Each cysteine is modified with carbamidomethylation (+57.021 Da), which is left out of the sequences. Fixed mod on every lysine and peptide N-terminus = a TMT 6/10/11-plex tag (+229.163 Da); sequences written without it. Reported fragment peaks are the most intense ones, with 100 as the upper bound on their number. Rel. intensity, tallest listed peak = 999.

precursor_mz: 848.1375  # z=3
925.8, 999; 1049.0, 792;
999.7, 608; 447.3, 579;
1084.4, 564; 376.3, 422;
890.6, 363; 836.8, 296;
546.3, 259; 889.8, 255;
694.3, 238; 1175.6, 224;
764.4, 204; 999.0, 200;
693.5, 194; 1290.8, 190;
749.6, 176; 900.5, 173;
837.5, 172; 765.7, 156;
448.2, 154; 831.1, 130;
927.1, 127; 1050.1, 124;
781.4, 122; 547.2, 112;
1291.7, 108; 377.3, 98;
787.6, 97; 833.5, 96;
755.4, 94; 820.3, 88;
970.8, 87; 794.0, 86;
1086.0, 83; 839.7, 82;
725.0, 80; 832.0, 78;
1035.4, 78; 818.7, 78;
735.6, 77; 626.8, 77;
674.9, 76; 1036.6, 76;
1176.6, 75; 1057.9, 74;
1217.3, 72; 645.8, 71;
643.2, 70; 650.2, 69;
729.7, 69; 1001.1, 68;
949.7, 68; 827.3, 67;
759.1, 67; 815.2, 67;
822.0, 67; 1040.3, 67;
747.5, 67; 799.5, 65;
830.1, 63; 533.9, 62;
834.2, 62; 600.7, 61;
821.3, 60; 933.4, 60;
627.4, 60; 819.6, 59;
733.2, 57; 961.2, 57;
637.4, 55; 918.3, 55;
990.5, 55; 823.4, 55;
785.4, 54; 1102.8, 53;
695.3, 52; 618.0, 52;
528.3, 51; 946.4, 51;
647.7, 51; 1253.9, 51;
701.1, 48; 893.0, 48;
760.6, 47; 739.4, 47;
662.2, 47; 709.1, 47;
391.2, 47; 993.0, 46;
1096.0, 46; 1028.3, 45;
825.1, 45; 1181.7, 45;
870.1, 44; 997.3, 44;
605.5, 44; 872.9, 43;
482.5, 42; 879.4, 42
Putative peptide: QSIAGTIFQDPDYLAFVAK (firm, 99%)
PTMs: only the fixed ones; Elemental formula: C113[13C]8H186N24[15N]2O33; Precursor mass error: +0.9 ppm; Explained intensity: 46%; From protein: Regulator of nonsense-mediated decay (PAPYR_6628, A0ABQ8UF00); Species: Paratrimastix pyriformis; Observed mass: 2541.391 Da
Annotated peaks:
m/z 925.8: b15^2+
m/z 1049.0: b17^2+
m/z 447.3: y2
m/z 1084.4: b18^2+
m/z 376.3: y1
m/z 546.3: y3
m/z 889.8: b14^2+
m/z 694.3: b11^2+
m/z 1175.6: b9
m/z 764.4: y5
m/z 999.0: b16^2+
m/z 693.5: y4
m/z 900.5: b7
m/z 448.2: y2 M+1
m/z 547.2: y3 M+1
m/z 377.3: y1 M+1
m/z 833.5: b13^2+
m/z 1176.6: b9 M+1
m/z 822.0: y12^2+
m/z 993.0: y16^2+

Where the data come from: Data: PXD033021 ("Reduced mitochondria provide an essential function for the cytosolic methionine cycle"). The biological material was derived from Paratrimastix pyriformis. Experimental condition: material: cells; tmt channels: differential centrifugation subcellular fractions (LOPIT). Proteolytic enzyme: trypsin. Precursors were fragmented using CID; instrument: Orbitrap Fusion. The fragment scans are low resolution (about ±0.5 m/z).